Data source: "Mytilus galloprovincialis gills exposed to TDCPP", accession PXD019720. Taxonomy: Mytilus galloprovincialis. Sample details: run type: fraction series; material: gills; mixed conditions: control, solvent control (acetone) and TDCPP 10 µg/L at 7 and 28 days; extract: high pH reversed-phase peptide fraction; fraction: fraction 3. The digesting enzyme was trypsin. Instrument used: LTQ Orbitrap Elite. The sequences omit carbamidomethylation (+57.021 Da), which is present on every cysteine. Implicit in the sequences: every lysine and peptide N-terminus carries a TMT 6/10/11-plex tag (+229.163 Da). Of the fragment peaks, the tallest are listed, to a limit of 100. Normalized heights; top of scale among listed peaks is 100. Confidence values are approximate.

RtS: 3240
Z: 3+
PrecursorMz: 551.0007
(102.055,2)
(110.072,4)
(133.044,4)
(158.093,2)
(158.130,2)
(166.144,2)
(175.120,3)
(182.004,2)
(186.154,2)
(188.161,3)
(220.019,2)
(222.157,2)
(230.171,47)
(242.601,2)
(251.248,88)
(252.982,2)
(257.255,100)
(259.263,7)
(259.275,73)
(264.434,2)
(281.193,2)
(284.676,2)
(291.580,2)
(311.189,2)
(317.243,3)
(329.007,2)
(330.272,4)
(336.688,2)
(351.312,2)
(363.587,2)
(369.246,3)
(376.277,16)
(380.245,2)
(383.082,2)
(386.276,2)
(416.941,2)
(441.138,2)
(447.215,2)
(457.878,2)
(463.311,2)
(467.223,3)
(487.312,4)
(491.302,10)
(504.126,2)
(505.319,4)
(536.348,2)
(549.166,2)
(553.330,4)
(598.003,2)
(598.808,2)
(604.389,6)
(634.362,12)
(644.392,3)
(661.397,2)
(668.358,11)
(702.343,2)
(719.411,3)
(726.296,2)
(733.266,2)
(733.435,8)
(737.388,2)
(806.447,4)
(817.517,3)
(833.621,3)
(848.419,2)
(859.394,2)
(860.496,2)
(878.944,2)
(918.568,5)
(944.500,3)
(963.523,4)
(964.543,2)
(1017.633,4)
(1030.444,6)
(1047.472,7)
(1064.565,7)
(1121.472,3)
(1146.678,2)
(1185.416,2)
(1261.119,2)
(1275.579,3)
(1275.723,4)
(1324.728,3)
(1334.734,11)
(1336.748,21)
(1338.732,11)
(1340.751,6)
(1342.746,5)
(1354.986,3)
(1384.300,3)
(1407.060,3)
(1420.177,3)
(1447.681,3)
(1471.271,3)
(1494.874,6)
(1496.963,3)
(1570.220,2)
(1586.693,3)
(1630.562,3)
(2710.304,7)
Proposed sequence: KTETVEEK (0.90)
Monoisotopic mass: 1649.9808 Da; Bond coverage: 7 of 7; Species: Mytilus galloprovincialis; Measured neutral mass: 1649.980 Da
Peak assignments: 102.06 imm E, 230.17 tag ion, 376.28 y1, 487.31 y2-H2O, 505.32 y2, 634.36 y3, 733.44 y4, 817.52 b3, 918.57 b4, 963.52 y6, 1017.63 b5, 1064.57 y7, 1146.68 b6, 1275.72 b7